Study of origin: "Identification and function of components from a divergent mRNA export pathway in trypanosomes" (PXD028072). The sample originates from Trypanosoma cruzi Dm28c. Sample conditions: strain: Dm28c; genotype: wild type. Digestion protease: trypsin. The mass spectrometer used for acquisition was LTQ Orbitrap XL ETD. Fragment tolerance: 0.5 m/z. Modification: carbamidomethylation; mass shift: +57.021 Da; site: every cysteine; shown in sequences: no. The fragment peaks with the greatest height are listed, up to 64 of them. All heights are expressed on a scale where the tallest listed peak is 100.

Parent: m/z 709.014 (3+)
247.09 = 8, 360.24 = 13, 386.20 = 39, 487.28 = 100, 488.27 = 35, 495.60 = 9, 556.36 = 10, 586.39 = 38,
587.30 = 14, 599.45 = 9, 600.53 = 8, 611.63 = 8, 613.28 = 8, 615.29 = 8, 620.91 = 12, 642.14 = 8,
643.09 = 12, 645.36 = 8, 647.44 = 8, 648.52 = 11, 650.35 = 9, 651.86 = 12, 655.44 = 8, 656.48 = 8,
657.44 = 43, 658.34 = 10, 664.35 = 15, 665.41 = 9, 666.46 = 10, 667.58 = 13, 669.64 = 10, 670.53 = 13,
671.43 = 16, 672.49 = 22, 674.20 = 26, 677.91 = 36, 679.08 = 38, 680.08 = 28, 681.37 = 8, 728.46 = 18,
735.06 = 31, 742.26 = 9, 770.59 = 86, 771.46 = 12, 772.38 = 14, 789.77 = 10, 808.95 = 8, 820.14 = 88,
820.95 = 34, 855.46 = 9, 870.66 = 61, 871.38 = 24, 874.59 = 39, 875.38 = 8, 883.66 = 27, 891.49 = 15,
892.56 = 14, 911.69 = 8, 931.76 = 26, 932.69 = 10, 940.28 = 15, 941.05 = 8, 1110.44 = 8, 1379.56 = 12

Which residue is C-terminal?
Arginine (R).

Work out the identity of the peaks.
386.20: y3 +PNR, 487.28: y4 +T, 586.39: y5 +V, 772.38: y7 +DA, 883.66: y16++, 940.28: y17++ +L, 247.09: b2 +FV, 360.24: b3 +L, 556.36: b5 +PV, 728.46: b7 +TA, 891.49: b8 +Y, 770.59: b14++, 820.14: b15++ +V, 870.66: b16++ +T, 1379.56: y12-H2O, 874.59: y16-H2O++, 657.44: y6 or b6, 735.06: y13++ or b13++, 488.27: y4 13C, 587.30: y5 13C

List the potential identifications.
FVLPVTAYDEAM[Oxidation]DAVTPNR - 99%

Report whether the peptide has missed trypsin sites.
It has none.

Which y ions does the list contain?
y3, y4, y5, y7, y16 and y17.